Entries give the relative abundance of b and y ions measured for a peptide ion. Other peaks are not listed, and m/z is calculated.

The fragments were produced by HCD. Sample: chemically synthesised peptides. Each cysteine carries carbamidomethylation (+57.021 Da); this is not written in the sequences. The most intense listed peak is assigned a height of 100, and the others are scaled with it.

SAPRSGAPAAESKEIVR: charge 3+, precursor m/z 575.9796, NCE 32
159.076; 20% b2
175.119; 50% y1
256.129; 10% b3
274.187; 10% y2
362.690; 48% b8++
366.224; 67% y6++
387.271; 18% y3
398.209; 35% b9++
430.745; 22% y7++
433.728; 27% b10++
466.264; 40% y8++
516.314; 80% y4
550.309; 48% y10++
556.284; 15% b6
627.321; 100% b7
644.409; 40% y5
670.334; 22% b14++
731.441; 80% y6
776.410; 10% b16++
784.431; 48% y15++
795.411; 65% b9
860.484; 45% y7
866.448; 50% b10
931.521; 40% y8
995.490; 45% b11

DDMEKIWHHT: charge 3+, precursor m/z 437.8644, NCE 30
120.066; 100% y1
231.061; 12% b2
257.124; 21% y2
290.635; 2% y4++
347.177; 2% y5++
362.102; 1% b3
394.183; 11% y3
475.746; 9% y7++
491.144; 2% b4
541.266; 18% y8++
580.263; 12% y4
598.779; 6% y9++
693.347; 7% y5
821.442; 4% y6
950.484; 1% y7

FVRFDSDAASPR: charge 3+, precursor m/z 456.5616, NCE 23
136.589; 2% y2++
175.119; 5% y1
180.106; 5% y3++
215.624; 6% y4++
247.144; 8% b2
251.143; 9% y5++
272.172; 22% y2
308.656; 3% y6++
333.174; 8% b5++
352.172; 1% y7++
359.204; 83% y3
376.690; 7% b6++
403.245; 4% b3
430.241; 100% y4
434.203; 47% b7++
469.722; 19% b8++
501.278; 36% y5
505.241; 3% b9++
561.270; 21% y10++
610.805; 9% y11++
616.305; 8% y6
665.341; 7% b5
703.337; 2% y7
752.373; 6% b6
867.400; 26% b7
938.437; 10% b8
1009.474; 1% b9

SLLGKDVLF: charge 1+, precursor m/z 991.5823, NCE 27
201.123; 12% b2
314.207; 8% b3
371.229; 9% b4
499.324; 14% b5
614.351; 62% b6
621.361; 10% y5
678.382; 23% y6
713.419; 100% b7
791.466; 14% y7
826.503; 93% b8

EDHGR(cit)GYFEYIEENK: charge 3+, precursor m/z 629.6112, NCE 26
147.113; 3% y1
261.156; 16% y2
316.666; 11% y5++
382.136; 1% b3
390.198; 17% y3
398.198; 22% y6++
408.667; 4% b7++
462.719; 2% y7++
482.201; 5% b8++
519.241; 75% y4
536.253; 12% y8++
546.723; 17% b9++
596.242; 4% b5
628.254; 9% b10++
632.325; 83% y5
653.264; 10% b6
684.796; 2% b11++
795.388; 100% y6
816.327; 48% b7
924.431; 54% y7
963.396; 19% b8
1071.499; 20% y8
1092.438; 31% b9
1255.501; 12% b10

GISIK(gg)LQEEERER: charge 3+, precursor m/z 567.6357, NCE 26
171.113; 8% b2
258.145; 4% b3
295.156; 1% y4++
424.199; 1% y6++
488.228; 3% y7++
544.770; 11% y8++
613.367; 1% b5
665.839; 29% y9++
722.381; 15% y10++
765.897; 100% y11++

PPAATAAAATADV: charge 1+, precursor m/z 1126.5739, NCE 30
195.113; 8% b2
266.150; 31% b3
337.187; 60% b4
438.235; 43% b5
509.272; 46% b6
580.309; 83% b7
651.346; 100% b8
722.383; 73% b9
823.431; 36% b10
894.468; 12% b11
1009.495; 58% b12

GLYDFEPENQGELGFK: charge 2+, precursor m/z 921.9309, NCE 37
147.113; 22% y1
171.113; 36% b2
294.181; 18% y2
334.176; 9% b3
351.203; 45% y3
449.203; 9% b4
464.287; 56% y4
511.251; 2% y9++
559.777; 9% y10++
593.329; 13% y5
596.271; 4% b5
650.351; 53% y6
725.314; 1% b6
778.409; 12% y7
892.452; 28% y8
1021.495; 12% y9
1118.548; 100% y10
1247.590; 8% y11
1394.659; 4% y12
1509.686; 3% y13

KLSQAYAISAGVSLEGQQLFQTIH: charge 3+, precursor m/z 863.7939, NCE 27
156.077; 90% y1
269.161; 27% y2
370.208; 60% y3
481.769; 7% b9++
498.267; 47% y4
507.772; 10% y8++
528.314; 7% b5
536.283; 7% y9++
545.798; 33% b11++
595.332; 17% b12++
638.848; 27% b13++
645.336; 87% y5
657.346; 17% y11++
691.377; 23% b6
700.862; 7% y12++
758.420; 53% y6
759.912; 13% b15++
762.414; 23% b7
875.499; 70% b8
886.478; 30% y7
916.481; 37% b18++
962.531; 23% b9
973.023; 20% b19++
1014.537; 20% y8
1033.568; 27% b10
1046.557; 10% b20++
1071.558; 100% y9
1090.589; 60% b11
1189.658; 37% b12
1200.601; 40% y10
1276.690; 13% b13
1313.685; 10% y11
1389.774; 10% b14
1400.717; 13% y12

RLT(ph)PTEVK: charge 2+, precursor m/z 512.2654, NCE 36
147.113; 100% y1
246.181; 78% y2
270.192; 59% b2
325.157; 3% b5++
375.224; 4% y3
377.673; 3% y6++
451.206; 18% b3
476.271; 6% y4
573.324; 34% y5
649.307; 3% b5
778.349; 34% b6
877.418; 8% b7

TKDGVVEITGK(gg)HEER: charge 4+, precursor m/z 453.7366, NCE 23
175.119; 2% y1
230.150; 4% b2
251.137; 2% b5++
300.671; 7% b6++
304.162; 2% y2
324.162; 4% y7+++
345.177; 2% b3
361.856; 11% y8+++
365.193; 12% b7++
402.198; 2% b4
404.870; 4% y9+++
406.704; 2% y5++
421.735; 2% b8++
433.204; 2% y3
435.215; 24% y6++
437.893; 20% y10+++
472.258; 3% b9++
485.739; 87% y7++
501.267; 53% b5
528.266; 3% y13+++
542.281; 81% y8++
570.263; 3% y4
570.964; 2% y14+++
600.335; 19% b6
606.802; 100% y9++
656.336; 19% y10++
729.378; 22% b7
842.462; 2% b8
869.422; 2% y6
970.470; 2% y7

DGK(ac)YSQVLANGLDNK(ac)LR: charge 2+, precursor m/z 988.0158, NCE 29
175.119; 9% y1
343.161; 100% b3
506.225; 8% b4
572.352; 11% y4
687.378; 10% y5
721.315; 10% b6
820.384; 25% b7
857.484; 38% y7
971.527; 45% y8
1042.564; 68% y9
1155.648; 97% y10
1254.716; 34% y11
1382.775; 22% y12
1469.807; 32% y13
1632.870; 9% y14

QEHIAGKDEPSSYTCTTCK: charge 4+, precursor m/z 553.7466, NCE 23
147.113; 3% y1
255.123; 3% y4++
307.143; 4% y2
335.138; 12% y5++
385.662; 20% y6++
395.167; 2% b3
398.191; 4% b11+++
408.191; 11% y3
427.202; 3% b12+++
467.194; 9% y7++
481.556; 5% b13+++
504.741; 3% b9++
508.251; 2% b4
509.239; 43% y4
515.239; 11% b14+++
545.233; 53% y14+++
553.267; 100% b10++
579.289; 2% b5
596.783; 5% b11++
640.299; 37% b12++
669.269; 52% y5
695.307; 3% y18+++
721.831; 33% b13++
770.317; 30% y6
772.355; 15% b14++
852.864; 3% y15++
933.380; 4% y7